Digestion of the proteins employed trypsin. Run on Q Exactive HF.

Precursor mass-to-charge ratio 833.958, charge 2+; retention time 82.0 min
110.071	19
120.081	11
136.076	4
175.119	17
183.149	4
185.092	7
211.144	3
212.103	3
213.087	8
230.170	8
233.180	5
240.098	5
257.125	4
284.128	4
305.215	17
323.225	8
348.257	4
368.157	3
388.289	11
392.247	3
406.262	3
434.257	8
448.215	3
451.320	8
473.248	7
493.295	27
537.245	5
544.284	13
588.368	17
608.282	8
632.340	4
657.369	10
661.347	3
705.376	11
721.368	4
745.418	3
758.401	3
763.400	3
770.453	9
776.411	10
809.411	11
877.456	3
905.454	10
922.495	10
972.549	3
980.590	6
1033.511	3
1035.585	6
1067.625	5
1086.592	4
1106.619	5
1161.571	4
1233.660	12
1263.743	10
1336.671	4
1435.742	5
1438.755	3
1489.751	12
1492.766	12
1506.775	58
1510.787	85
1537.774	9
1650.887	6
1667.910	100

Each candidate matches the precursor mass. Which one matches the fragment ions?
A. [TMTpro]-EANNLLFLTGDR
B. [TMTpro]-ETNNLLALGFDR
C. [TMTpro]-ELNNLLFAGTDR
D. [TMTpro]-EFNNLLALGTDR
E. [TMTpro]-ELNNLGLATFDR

Option D: [TMTpro]-EFNNLLALGTDR. Looking at matched b and y ions, we get 5 for A, 4 for B, 4 for C, 12 for D and 3 for E.

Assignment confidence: 99%
Peaks accounted for: 120.081: Imm-F, 175.119: y_1, 305.215: tag ion, 406.262: a_1, 434.257: b_1, 448.215: y_4, 632.340: y_6, 745.418: y_7, 809.411: b_4, 922.495: b_5, 972.549: y_9, 1035.585: b_6, 1086.592: y_10, 1106.619: b_7, 1233.660: y_11